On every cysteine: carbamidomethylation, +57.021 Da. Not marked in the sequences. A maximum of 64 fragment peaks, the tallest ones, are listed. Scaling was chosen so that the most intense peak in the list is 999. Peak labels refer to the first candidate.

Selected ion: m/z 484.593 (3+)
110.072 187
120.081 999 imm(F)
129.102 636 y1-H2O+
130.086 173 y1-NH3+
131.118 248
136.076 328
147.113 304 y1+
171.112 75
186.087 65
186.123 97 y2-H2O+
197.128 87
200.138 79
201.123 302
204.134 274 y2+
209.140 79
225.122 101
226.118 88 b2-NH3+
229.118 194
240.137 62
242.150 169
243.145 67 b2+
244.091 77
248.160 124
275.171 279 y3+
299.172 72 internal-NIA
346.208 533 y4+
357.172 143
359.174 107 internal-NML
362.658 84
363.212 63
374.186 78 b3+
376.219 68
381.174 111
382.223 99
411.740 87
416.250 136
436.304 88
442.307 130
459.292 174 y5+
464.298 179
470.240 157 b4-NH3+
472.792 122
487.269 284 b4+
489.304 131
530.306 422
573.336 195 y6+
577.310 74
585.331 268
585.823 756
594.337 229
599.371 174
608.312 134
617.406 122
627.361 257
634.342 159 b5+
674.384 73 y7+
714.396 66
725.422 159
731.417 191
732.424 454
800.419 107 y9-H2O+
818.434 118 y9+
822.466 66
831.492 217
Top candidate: KNMLFSGTNIAAGK
Confidence: 99%
Mods: none | Molecular formula: C63H106N18O19S | Calculated monoisotopic mass: 1450.7602 Da | Explained intensity: 41% | Backbone bonds with an ion: 11 of 13 | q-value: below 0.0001 | Measured neutral mass: 1450.757 Da | Residues whose order the peaks leave open: K1-N2, S6-G7
Probable second peptide in the scan: RPPLYPPADPVVK (3+), giving 464.30 -> b4+; 627.36 -> b5+; 725.42 -> y7+; 822.47 -> y8+

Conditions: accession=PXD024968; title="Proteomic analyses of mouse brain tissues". organism=Mus musculus. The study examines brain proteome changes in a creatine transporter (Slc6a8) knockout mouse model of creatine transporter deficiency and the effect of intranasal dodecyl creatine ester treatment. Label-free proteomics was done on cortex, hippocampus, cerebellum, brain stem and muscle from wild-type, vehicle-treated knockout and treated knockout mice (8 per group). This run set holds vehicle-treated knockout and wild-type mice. Enzyme: trypsin. The mass spectrometer used was Q Exactive HF, with HCD as the fragmentation method.